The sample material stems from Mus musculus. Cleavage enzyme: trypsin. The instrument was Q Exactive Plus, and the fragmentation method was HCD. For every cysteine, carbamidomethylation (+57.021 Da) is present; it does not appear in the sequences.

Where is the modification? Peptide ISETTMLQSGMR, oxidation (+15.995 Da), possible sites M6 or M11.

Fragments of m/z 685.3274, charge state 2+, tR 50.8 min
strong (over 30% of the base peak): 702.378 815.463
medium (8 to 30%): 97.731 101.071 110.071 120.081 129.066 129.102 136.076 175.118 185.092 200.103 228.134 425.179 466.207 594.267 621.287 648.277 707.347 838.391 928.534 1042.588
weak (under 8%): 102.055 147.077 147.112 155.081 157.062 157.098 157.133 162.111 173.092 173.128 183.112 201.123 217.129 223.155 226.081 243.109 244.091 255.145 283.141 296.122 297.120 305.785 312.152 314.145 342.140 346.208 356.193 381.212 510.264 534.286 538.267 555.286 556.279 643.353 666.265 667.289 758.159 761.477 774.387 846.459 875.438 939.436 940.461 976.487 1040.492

Modification site M11, peptide ISETTMLQSGM[+15.9949]R. A fit to y4 at 466.207, y5 at 594.267 and y6 at 707.347 is obtained with M11 and not with M6.

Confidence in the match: confident
Peak assignments: 101.071 -> immonium Q, 102.055 -> immonium E, 173.128 -> a2, 175.118 -> y1, 183.112 -> b2-H2O, 201.123 -> b2, 312.152 -> b3-H2O, 466.207 -> y4, 594.267 -> y5, 643.353 -> y6-CH4SO, 707.347 -> y6, 774.387 -> y7-CH4SO, 838.391 -> y7, 875.438 -> y8-CH4SO, 939.436 -> y8, 976.487 -> y9-CH4SO, 1040.492 -> y9